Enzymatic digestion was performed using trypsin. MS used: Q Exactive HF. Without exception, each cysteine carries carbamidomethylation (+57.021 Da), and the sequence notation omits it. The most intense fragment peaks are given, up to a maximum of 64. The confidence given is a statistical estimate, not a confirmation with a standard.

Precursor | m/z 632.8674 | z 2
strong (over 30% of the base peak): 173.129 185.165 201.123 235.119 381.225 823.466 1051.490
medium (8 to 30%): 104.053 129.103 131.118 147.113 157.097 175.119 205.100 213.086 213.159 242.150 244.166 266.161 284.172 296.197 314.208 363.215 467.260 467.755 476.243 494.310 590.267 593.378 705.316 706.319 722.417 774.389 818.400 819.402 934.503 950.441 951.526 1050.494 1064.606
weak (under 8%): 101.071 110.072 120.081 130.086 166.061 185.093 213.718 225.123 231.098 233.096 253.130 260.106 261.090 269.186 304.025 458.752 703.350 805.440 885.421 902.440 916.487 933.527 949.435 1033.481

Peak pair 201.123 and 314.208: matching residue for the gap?
The gap equals 113.085 and corresponds to leucine or isoleucine (L/I), which has a residue mass of 113.084.

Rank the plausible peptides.
SLLQTEVLPHK [high, 99%]

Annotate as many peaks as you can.
y1+ = 147.113; y2+ = 284.172; y3+ = 381.225; y4+ = 494.310; y5+ = 593.378; y6+ = 722.417; y7+ = 823.466; y8+ = 951.526; y9+ = 1064.606; b2+ = 201.123; b3+ = 314.208; y1-H2O+ = 129.103; y1-NH3+ = 130.086; y2-H2O+ = 266.161; y3-H2O+ = 363.215; y8-NH3+ = 934.503; y8-H2O++ = 467.260; y8-NH3++ = 467.755; b3-H2O+ = 296.197; a2+ = 173.129; internal TE-H2O = 213.086; internal TE = 231.098; internal PH = 235.119; internal LQ = 242.150; immonium Q = 101.071; immonium H = 110.072
Probable second peptide in the scan: VLTMLNDTAER (2+, m/z 631.82): y1+ = 175.119; b2+ = 213.159; y4+ = 476.243; y6+ = 705.316; y7+ = 818.400; y8+ = 949.435; y9+ = 1050.494